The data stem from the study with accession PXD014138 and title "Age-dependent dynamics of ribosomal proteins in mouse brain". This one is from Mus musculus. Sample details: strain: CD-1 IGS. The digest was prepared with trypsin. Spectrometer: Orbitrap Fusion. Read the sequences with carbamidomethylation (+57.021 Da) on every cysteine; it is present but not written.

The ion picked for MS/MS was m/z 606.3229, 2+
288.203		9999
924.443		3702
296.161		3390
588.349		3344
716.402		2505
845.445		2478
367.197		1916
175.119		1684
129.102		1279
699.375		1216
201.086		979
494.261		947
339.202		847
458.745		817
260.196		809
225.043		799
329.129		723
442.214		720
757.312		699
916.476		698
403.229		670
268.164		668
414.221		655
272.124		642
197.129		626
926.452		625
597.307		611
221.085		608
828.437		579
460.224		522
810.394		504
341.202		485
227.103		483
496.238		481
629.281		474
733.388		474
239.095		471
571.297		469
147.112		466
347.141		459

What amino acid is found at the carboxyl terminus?
The residue is arginine (R).

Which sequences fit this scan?
1) (-17.03)-QLAAEQGKDIR, probability 99%

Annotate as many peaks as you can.
175.119 is y1; 197.129 is a2; 201.086 is internal AE; 268.164 is a3; 272.124 is internal AAE; 288.203 is y2; 296.161 is b3; 339.202 is a4; 367.197 is b4; 403.229 is y3; 414.221 is y7-H2O++; 458.745 is y8++; 494.261 is y9++; 496.238 is b5; 588.349 is y5; 597.307 is p-H2O++; 699.375 is y6-NH3; 716.402 is y6; 845.445 is y7; 916.476 is y8; 924.443 is b9

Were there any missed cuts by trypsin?
Yes, 1; the enzyme did not cut after K8.

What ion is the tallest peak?
It is y2 at m/z 288.203: the last 2 residues (IR), charge 1+.

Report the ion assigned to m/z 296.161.
The peak at m/z 296.161 comes from b3, that is, the first 3 residues (QLA), charge 1+.